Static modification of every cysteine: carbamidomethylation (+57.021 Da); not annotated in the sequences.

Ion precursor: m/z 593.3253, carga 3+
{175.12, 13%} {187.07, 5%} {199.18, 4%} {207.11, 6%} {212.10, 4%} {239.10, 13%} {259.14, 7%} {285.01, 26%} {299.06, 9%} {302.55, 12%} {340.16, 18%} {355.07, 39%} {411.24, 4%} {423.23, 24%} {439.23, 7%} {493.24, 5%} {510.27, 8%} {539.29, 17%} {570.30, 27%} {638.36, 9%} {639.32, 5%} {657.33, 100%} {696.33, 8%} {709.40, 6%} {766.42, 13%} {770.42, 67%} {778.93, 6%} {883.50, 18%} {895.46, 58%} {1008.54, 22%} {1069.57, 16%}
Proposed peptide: KAPNQVAGEILSFFTR - 0.99
Molecular formula: C81H128N22O23 | Share of listed intensity explained: 78% | Organism: Cajanus cajan | Neutral mass: 1776.954 Da | Order not fixed by the main ion series: K1-N4, F14-T15
Fragment annotation: 175.12: y1 | 423.23: y3 | 570.30: y4 | 657.33: y5 | 770.42: y6 | 883.50: y7 | 1069.57: y9 | 411.24: b4 | 539.29: b5 | 638.36: b6 | 709.40: b7 | 766.42: b8 | 895.46: b9 | 1008.54: b10 | 259.14: y2-NH3 | 639.32: y5-H2O | 439.23: b9-H2O 2+ | 187.07: int(GE) | 212.10: int(PN) | 340.16: int(PNQ) | 510.27: int(PNQVA)

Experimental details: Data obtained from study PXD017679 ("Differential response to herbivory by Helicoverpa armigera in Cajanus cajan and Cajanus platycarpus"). The specimen is from Cajanus cajan. Experimental condition: material: leaf. Digest: trypsin. Source instrument: Q Exactive HF.